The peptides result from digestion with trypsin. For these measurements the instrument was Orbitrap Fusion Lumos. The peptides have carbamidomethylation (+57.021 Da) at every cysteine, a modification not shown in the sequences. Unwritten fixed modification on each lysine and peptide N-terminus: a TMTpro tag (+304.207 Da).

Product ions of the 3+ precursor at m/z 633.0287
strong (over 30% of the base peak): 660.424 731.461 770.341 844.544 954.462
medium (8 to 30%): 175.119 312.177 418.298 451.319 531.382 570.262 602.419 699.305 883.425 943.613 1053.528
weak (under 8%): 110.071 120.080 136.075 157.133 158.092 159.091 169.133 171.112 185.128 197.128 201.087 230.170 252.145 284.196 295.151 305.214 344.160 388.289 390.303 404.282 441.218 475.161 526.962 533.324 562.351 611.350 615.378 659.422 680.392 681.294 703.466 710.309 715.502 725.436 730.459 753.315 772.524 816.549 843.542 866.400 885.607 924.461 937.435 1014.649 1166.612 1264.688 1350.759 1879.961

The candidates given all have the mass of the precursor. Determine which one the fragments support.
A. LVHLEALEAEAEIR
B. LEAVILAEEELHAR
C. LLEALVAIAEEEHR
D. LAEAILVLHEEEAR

Answer: C, LLEALVAIAEEEHR. Matches (b and y ions) = 2 for A, 7 for B, 17 for C and 5 for D.

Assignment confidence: 0.99
Peaks accounted for: 110.07 = immonium H, 157.13 = internal AL-CO, 158.09 = y1-NH3, 171.11 = internal VA, 175.12 = y1, 185.13 = internal AL, 201.09 = internal EA, 284.20 = internal ALV, 295.15 = y2-NH3, 305.21 = intact tag, 312.18 = y2, 390.30 = a1, 418.30 = b1, 441.22 = y3, 531.38 = b2, 570.26 = y4, 660.42 = b3, 681.29 = y5-H2O, 699.31 = y5, 703.47 = a4, 731.46 = b4, 753.32 = y6-NH3, 770.34 = y6, 816.55 = a5, 844.54 = b5, 866.40 = y7-NH3, 883.43 = y7, 937.44 = y8-NH3, 943.61 = b6, 954.46 = y8, 1014.65 = b7, 1053.53 = y9, 1166.61 = y10